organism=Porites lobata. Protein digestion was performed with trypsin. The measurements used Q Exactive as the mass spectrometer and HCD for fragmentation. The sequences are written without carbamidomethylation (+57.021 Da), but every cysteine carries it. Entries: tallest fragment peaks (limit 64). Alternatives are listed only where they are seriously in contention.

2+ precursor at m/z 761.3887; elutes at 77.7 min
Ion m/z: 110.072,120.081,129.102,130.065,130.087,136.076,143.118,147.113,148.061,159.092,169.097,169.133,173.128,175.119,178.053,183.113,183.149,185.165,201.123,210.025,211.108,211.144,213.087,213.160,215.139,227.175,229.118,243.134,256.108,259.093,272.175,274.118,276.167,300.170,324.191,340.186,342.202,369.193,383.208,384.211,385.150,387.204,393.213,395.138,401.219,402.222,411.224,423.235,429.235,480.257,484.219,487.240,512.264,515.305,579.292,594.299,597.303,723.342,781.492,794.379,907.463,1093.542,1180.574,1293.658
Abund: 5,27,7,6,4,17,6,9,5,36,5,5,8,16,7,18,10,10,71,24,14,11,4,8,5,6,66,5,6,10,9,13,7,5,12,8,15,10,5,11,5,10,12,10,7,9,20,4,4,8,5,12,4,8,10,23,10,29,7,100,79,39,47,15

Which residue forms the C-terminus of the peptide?
Arginine, written R.

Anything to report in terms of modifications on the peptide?
No modification to report.

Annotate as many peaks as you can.
175.12 (y(1)+ +R) | 276.17 (y(2)+ +T) | 423.24 (y(3)+ +F) | 480.26 (y(4)+ +G) | 594.30 (y(5)+ +N) | 723.34 (y(6)+ +E) | 794.38 (y(7)+ +A) | 907.46 (y(8)+ +L) | 1093.54 (y(9)+ +W) | 1180.57 (y(10)+ +S) | 1293.66 (y(11)+ +L) | 229.12 (b(2)+ +EV) | 342.20 (b(3)+ +L) | 429.24 (b(4)+ +S) | 211.11 (b(2)-H2O+) | 324.19 (b(3)-H2O+) | 411.22 (b(4)-H2O+) | 597.30 (b(5)-H2O+) | 201.12 (a(2)+) | 185.17 (VL-CO internal) | 213.16 (VL internal) | 256.11 (SW-H2O internal) | 272.18 (WL-CO internal) | 274.12 (SW internal) | 300.17 (WL internal) | 369.19 (LSW-H2O internal) | 387.20 (LSW internal) | 120.08 (imm F) | 159.09 (imm W)

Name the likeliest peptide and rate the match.
EVLSWLAENGFTR
P(correct): 0.99

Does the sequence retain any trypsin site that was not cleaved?
No site was missed.